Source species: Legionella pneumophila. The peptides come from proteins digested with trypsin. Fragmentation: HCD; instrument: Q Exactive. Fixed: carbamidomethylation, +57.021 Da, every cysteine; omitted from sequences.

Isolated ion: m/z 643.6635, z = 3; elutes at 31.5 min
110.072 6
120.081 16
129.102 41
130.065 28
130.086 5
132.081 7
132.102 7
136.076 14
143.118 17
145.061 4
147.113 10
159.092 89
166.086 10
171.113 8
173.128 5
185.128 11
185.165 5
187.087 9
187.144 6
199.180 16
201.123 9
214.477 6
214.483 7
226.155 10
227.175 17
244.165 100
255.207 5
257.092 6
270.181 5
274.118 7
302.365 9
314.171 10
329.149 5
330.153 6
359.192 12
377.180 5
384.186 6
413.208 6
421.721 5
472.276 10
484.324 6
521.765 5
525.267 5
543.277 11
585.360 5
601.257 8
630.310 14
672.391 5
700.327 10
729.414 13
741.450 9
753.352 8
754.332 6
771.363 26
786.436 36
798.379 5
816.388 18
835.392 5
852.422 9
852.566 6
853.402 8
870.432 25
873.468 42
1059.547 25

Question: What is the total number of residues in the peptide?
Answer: Number of residues: 19.

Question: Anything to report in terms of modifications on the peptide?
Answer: None to report.

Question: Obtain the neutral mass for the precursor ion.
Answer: 1927.969 Da, calculated as (m/z − 1.00728) × 3.

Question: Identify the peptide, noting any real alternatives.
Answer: GLKDEGNGVWSGGSILDPK (99%)

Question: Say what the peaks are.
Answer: 129.102 = y1-H2O; 130.086 = y1-NH3; 143.118 = a2; 145.061 = SG internal; 147.113 = y1; 159.092 = imm W; 171.113 = b2; 173.128 = SI-CO internal; 199.180 = IL-CO internal; 201.123 = SI internal; 226.155 = y2-H2O; 227.175 = IL internal; 244.165 = y2; 274.118 = WS internal; 359.192 = y3; 377.180 = b8-H2O++; 472.276 = y4; 521.765 = y10-NH3++; 525.267 = b5-H2O; 543.277 = b5; 585.360 = y5; 672.391 = y6; 729.414 = y7; 753.352 = b8-H2O; 754.332 = b8-NH3; 771.363 = b8; 786.436 = y8; 852.422 = b9-H2O; 853.402 = b9-NH3; 870.432 = b9; 873.468 = y9; 1059.547 = y10

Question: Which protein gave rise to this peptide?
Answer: DUF2147 domain-containing protein (JBJ86_09420, A0A129G507), residues 91 to 109; it is shared, with other genes numbering 1.

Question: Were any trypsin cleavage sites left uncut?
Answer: 1, located after K3.

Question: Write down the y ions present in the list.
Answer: y1, y2, y3, y4, y5, y6, y7, y8, y9 and y10.